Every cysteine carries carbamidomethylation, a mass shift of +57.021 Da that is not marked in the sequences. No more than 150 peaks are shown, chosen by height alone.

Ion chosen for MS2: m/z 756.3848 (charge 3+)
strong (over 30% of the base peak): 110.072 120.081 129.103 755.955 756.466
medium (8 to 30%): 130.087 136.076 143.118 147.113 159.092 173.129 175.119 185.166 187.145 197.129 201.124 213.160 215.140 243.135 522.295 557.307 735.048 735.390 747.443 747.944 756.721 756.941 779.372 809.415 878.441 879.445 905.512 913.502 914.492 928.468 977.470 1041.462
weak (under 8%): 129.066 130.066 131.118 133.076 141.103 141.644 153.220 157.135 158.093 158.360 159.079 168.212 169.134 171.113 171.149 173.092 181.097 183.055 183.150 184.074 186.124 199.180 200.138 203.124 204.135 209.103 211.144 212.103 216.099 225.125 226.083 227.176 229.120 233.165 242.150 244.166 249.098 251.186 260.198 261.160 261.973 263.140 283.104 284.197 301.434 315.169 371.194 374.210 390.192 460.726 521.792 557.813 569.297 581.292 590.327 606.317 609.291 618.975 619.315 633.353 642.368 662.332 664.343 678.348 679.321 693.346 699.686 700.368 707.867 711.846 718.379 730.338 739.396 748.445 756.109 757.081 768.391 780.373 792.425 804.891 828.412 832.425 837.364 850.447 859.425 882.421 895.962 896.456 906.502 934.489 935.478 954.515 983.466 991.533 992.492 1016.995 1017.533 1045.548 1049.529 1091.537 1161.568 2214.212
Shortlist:
- AVIEHELLHALGFYHM[Oxidation]QSR [99%]
Mass error: +0.4 ppm
Explained intensity: 21%
Bond coverage: 11 of 18
Source protein: Meprin A, alpha (PABA peptide hydrolase), tandem duplicate 1 isoform X1 (mep1a.1, A0AC58I2X8)
Position in protein: 143-161
Taxon: Danio rerio
Neutral mass: 2266.133 Da
Fragment ions: 110.072 is imm. H | 120.081 is imm. F | 136.076 is imm. Y | 143.118 is a2 | 158.093 is y1-NH3 | 171.113 is b2 | 175.119 is y1 | 242.150 is ALG internal | 284.197 is b3 | 521.792 is b9^2 | 557.307 is b10^2 | 557.813 is b10^2+i | 633.353 is b12-H2O^2 | 642.368 is b12^2 | 699.686 is y17^3 | 735.048 is parent-CH4SO^3 | 792.425 is b7 | 837.364 is y6 | 859.425 is y14^2 | 905.512 is b8 | 983.466 is y16-H2O^2 | 992.492 is y16^2 | 1041.462 is y8

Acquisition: Sampled organism(s): Danio rerio. GI tract homogenized in 1% SDS with sonication; proteins run ~2 cm into 12% SDS-PAGE, in-gel reduction, alkylation and trypsin digestion; peptides extracted with formic acid/acetonitrile; label-free LC-MS/MS on Q Exactive HF. Recorded for this sample: material: gastrointestinal tract. Cleaved with trypsin. Acquisition details: instrument Q Exactive HF, fragmentation HCD.